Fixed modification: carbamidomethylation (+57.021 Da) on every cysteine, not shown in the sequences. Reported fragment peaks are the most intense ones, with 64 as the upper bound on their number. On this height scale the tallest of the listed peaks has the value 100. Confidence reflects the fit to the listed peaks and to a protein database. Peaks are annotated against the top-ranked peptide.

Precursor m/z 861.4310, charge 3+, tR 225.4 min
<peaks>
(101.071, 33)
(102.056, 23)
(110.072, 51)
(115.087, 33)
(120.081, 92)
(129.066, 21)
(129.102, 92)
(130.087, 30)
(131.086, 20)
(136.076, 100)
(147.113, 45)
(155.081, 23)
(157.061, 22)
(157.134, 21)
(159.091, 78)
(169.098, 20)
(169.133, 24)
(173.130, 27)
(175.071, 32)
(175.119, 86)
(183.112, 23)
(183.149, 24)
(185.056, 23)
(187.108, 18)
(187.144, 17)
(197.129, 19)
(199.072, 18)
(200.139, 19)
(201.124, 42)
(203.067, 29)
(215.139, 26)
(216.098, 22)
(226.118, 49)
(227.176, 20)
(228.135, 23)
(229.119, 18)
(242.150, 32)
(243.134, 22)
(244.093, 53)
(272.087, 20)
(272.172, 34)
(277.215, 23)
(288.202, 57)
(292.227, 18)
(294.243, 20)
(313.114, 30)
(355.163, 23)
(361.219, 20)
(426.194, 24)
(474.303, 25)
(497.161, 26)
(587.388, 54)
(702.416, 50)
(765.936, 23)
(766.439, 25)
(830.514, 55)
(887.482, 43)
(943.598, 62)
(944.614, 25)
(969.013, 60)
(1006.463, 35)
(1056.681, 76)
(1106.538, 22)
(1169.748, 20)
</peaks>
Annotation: 175.119: y1; 361.219: y3; 474.303: y4; 587.388: y5; 702.416: y6; 830.514: y7; 943.598: y8; 1056.681: y9; 765.936: y13^2; 887.482: y16^2; 969.013: y17^2; 203.067: b2; 185.056: b2-H2O; 272.087: b3-H2O; 175.071: a2; 242.150: int GAI; 244.093: int N(deam)GA; 136.076: Imm-Y; 766.439: y13^2 iso1
ID: DSSN(deam)GAIYGADCSNILLKDILSVR [98%]
Chemical formula: C109H180N30O40S
Calculated monoisotopic mass: 2581.2694 Da
Precursor mass error: +0.7 ppm
Taxon: Homo sapiens
Precursor neutral mass: 2581.271 Da

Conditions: The sample is from Homo sapiens. The sample: material: peripheral blood mononuclear cells; treatment: untreated control; extract: nuclear proteins; method: Q Exactive LC-MS/MS. Proteolysis: trypsin. Spectra were acquired by HCD fragmentation.